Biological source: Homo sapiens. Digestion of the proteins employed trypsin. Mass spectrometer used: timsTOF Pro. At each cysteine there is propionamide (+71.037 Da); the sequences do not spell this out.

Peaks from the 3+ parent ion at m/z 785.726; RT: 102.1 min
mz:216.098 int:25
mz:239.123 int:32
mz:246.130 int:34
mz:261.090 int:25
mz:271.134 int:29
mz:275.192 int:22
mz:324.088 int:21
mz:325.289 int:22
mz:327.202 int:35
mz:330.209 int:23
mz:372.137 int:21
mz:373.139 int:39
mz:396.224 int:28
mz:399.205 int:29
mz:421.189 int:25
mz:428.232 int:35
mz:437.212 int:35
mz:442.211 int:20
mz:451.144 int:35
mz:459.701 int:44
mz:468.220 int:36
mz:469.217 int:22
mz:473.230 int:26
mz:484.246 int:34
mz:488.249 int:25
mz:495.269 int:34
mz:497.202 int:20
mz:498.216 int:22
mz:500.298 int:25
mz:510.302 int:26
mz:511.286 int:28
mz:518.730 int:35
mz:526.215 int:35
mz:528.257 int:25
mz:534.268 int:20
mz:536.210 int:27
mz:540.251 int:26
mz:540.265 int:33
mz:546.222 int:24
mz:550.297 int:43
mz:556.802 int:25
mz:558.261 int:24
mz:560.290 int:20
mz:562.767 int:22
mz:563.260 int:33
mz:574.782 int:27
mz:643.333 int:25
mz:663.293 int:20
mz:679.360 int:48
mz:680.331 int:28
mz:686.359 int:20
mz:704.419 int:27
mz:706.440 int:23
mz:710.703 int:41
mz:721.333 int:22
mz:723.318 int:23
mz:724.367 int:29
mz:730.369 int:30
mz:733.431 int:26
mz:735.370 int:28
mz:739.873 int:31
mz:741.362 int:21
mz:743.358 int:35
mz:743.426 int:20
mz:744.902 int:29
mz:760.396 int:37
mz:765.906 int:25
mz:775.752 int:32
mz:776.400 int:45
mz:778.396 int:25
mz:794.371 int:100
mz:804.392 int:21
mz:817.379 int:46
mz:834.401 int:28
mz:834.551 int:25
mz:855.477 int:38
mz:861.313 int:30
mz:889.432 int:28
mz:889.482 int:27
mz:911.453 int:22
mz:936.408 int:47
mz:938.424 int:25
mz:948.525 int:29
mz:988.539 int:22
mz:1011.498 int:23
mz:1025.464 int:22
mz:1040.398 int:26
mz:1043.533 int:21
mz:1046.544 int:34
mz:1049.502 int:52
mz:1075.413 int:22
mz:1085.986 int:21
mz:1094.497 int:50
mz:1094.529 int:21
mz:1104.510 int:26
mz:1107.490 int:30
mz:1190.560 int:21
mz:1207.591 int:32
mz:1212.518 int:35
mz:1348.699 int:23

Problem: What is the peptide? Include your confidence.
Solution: CVFLDADTLVLSNVDELFDR
ID confidence: confident

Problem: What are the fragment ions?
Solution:
246.130,a2
421.189,b3
437.212,y3
534.268,b4
550.297,y4
794.371,y6
911.453,y16²⁺
936.408,b8
1049.502,b9
1094.497,y9
1190.560,y10-NH3
1207.591,y10
1348.699,b12

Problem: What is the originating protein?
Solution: Glycogenin-2 (GYG2, O15488), residues 131 to 150.

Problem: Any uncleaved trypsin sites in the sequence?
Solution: There are none.